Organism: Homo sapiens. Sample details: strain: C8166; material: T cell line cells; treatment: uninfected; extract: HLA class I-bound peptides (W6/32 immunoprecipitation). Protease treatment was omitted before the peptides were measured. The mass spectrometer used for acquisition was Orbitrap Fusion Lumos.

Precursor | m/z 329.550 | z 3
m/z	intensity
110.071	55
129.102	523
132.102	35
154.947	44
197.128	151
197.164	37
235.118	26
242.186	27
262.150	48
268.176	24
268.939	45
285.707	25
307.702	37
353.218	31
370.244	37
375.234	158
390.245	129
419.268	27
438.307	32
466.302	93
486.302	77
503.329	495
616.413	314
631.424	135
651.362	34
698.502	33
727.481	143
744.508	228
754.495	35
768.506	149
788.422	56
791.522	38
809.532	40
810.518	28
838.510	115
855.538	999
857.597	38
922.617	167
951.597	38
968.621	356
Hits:
1. ELKIKRSL (95%)
Monoisotopic mass: 985.6284 Da
Explained intensity: 57%
Backbone bonds with an ion: 7 of 7
Observed mass: 985.628 Da
Assignments:
| m/z | ion |
|---|---|
| 855.538 | b7 |
| 503.329 | y4 |
| 616.413 | y5 |
| 744.508 | y6 |
| 375.234 | y3 |
| 768.506 | b6 |
| 727.481 | y6-NH3 |
| 838.510 | b7-NH3 |
| 466.302 | b4-H2O |
| 486.302 | y4-NH3 |
| 857.597 | y7 |
| 132.102 | y1 |
| 353.218 | b3-H2O |
| 242.186 | internal LK |
| 419.268 | b7-H2O++ |